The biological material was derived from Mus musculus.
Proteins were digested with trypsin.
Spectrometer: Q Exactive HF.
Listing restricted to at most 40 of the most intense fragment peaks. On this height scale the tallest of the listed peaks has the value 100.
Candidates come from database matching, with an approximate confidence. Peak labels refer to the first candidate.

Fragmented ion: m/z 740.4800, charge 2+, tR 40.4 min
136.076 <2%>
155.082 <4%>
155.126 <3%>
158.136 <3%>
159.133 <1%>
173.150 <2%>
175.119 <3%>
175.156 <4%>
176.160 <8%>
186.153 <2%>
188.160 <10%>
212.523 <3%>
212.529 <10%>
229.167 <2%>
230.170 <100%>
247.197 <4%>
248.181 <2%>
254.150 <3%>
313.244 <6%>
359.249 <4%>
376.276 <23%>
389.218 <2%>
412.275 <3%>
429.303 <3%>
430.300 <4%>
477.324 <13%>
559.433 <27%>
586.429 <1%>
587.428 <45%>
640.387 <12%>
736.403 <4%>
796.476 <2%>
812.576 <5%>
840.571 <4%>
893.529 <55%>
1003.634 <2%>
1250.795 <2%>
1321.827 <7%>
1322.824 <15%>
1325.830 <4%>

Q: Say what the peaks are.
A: 230.170 = intact tag, 893.529 = y6, 587.428 = b1, 559.433 = a1, 376.276 = y1, 477.324 = y2, 640.387 = y3, 812.576 = a4, 155.082 = int. PG, 359.249 = y1-NH3, 840.571 = b4, 412.275 = b4-NH3++, 254.150 = int. PGV, 136.076 = immonium Y, 1003.634 = b5, 796.476 = y5

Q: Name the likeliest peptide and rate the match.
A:
#1 (tmt)-K(tmt)PGVYTK(tmt) (prob. 99%)

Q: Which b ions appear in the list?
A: b1, b4 and b5.

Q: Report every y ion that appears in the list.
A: y1, y2, y3, y5 and y6.